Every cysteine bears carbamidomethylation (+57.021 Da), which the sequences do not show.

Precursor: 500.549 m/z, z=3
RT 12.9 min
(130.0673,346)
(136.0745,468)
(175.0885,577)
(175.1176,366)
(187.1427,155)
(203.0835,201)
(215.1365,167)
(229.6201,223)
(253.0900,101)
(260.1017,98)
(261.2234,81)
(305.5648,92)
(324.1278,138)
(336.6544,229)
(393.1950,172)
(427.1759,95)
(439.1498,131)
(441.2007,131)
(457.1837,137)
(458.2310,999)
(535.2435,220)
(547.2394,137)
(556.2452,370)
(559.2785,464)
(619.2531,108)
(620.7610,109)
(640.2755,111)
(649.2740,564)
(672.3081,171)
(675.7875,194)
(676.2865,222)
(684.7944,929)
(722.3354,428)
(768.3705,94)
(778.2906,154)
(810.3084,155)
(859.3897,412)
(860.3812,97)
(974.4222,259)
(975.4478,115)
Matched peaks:
- Y immonium, 136.07
- a2, 175.09
- y1, 175.12
- b2, 203.08
- y4++, 229.62
- internal-HD, 253.09
- b3, 260.10
- internal-GEH, 324.13
- internal-GEHD, 439.15
- y4-NH3, 441.20
- y4, 458.23
- y9-H2O++, 547.24
- y9++, 556.25
- y5, 559.28
- y10++, 620.76
- y11-H2O++, 640.28
- y11++, 649.27
- y12-H2O++, 675.79
- y12-NH3++, 676.29
- y12++, 684.79
- y6, 722.34
- b7, 778.29
- y7, 859.39
- y8, 974.42
Match: MAGEHDHYTPGER (0.99)
Modified residues: none; Chemical formula: C62H90N20O22S; Calculated mass: 1498.6259 Da; Explained intensity: 76%; Backbone bonds with an ion: 10 of 12; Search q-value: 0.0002; Measured neutral mass: 1498.625 Da

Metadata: Enzymatic digestion was performed using trypsin. Precursors were fragmented using HCD; instrument: Orbitrap Exploris 480.